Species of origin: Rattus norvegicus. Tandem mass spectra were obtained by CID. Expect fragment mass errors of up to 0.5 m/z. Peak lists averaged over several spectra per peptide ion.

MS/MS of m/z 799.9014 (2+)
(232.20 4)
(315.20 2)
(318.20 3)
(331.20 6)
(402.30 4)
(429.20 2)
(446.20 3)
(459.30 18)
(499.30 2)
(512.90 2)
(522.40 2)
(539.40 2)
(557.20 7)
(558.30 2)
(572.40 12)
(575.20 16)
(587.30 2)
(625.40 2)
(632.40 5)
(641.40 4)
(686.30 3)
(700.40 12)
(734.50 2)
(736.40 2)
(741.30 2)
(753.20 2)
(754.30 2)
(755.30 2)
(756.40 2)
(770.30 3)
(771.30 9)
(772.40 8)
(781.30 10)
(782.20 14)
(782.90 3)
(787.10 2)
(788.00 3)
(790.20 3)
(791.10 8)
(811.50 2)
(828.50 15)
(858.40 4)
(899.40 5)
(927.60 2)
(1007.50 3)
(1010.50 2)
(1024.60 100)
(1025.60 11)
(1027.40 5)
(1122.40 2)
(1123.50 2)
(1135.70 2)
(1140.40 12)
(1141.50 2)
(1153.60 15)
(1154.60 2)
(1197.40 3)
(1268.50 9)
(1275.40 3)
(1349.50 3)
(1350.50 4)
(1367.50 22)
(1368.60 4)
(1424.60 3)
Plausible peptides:
1. MGEQEPVQQLGAVGR (confidence 99%)
Mods: none | Theoretical neutral mass: 1597.7882 Da | Matched intensity: 77% | From protein: Immunoglobulin superfamily member 1 (Igsf1, Q925N6) | Order not shown by the fragments: M1-E3
Marked peaks: 232.20 y2; 331.20 y3; 402.30 y4; 459.30 y5; 572.40 y6; 700.40 y7; 828.50 y8; 927.60 y9; 1024.60 y10; 512.90 y10++; 1153.60 y11; 641.40 y12++; 318.20 b3; 446.20 b4; 575.20 b5; 771.30 b7; 899.40 b8; 1027.40 b9; 1140.40 b10; 1197.40 b11; 1268.50 b12; 1367.50 b13; 1424.60 b14; 1007.50 y10-NH3; 429.20 b4-NH3; 557.20 b5-H2O; 754.30 b7-NH3; 1123.50 b10-NH3; 791.10 prec-H2O++; 1025.60 y10 13C; 1141.50 b10 13C; 1154.60 y11 13C; 1368.60 b13 13C